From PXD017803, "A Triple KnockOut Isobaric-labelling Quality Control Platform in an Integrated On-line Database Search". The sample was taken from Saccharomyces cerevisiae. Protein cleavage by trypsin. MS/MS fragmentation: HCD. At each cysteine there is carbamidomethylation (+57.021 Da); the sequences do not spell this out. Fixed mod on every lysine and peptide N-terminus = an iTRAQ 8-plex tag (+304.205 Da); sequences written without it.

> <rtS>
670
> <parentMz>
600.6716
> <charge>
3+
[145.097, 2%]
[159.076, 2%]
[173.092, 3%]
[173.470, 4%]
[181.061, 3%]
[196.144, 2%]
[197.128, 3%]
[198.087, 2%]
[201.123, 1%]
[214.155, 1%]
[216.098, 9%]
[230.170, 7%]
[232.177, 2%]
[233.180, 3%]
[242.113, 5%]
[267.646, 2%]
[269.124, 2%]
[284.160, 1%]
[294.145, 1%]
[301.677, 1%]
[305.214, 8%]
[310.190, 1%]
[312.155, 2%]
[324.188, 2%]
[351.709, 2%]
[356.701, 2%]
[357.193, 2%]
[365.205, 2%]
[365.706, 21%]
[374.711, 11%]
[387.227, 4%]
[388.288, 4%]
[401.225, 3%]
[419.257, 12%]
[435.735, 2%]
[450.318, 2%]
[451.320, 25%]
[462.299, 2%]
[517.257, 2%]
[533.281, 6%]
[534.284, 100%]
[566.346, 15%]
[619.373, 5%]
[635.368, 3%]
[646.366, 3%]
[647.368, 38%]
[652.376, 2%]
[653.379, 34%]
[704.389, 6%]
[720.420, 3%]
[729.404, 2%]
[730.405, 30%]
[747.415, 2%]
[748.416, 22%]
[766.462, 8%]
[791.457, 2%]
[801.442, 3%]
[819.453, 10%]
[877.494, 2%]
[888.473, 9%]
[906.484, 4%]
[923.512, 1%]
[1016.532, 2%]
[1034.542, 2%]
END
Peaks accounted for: 451.320 y1 +K, 566.346 y2 +D, 653.379 y3 +S, 766.462 y4 +L, 419.257 b1 +N, 534.284 b2 +D, 647.368 b3 +L, 748.416 b4 +T, 819.453 b5 +A, 906.484 b6 +S, 1034.542 b7 +Q, 635.368 y3-H2O, 877.494 y5-NH3, 517.257 b2-NH3, 730.405 b4-H2O, 801.442 b5-H2O, 888.473 b6-H2O, 1016.532 b7-H2O, 619.373 a3, 720.420 a4, 791.457 a5, 145.097 internal-TA-CO, 159.076 internal-AS, 173.092 internal-TA, 198.087 internal-SQ-H2O, 201.123 internal-LS, 216.098 internal-SQ, 305.214 cleaved tag
Hits:
- NDLTASQLSDK | 99%
Chemical formula: C62[13C]14H130N20[15N]2O27
Share of listed intensity explained: 74%
Backbone bonds with an ion: 10 of 10
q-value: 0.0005
From protein: Glucan 1,3-beta-glucosidase (BGL2, P15703)